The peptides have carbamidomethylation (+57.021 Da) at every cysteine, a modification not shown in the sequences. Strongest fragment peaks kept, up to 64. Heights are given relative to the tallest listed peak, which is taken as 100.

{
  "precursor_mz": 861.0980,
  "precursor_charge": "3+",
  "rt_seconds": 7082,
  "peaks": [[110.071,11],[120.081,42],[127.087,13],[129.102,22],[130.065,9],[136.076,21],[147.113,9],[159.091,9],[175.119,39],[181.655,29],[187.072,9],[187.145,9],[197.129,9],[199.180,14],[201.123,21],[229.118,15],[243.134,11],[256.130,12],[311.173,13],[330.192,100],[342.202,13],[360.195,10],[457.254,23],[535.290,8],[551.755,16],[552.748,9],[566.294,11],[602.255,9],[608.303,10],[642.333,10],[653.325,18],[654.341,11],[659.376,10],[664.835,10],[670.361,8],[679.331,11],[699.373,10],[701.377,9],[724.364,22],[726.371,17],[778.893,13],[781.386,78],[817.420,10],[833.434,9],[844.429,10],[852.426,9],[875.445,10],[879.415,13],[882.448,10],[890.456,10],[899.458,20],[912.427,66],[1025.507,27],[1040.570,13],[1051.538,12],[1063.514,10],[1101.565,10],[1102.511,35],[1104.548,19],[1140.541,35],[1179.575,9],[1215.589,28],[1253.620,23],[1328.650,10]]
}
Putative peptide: LKQETDGSGADIILDIMGASYLDR
Assignment confidence: 0.99
Lower-ranked matches: -
Modified residues: none; Calculated mass: 2580.2741 Da; Matched intensity: 46%; Backbone bonds with an ion: 12 of 23; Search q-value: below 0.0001; Source protein: Probable oxidoreductase (Rv3777, P72043); Residues: 200-223; Organism: Mycobacterium tuberculosis
Interpreted peaks:
mz,ion
136.076,imm(Y)
175.119,y1
187.072,AD internal
201.123,DI-28 internal
229.118,DI internal
342.202,DII internal
551.755,b11^2
566.294,y4
608.303,b12^2
653.325,y5
664.835,b13^2
724.364,y6
778.893,b15^2
781.386,y7
833.434,y15^2
912.427,y8
1025.507,y9
1102.511,b11
1140.541,y10
1215.589,b12
1253.620,y11
1328.650,b13

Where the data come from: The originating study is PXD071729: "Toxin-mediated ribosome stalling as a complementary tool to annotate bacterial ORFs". organism=Mycobacterium tuberculosis H37Rv. The proteins underwent trypsin digestion. The peptides were measured on Orbitrap Eclipse.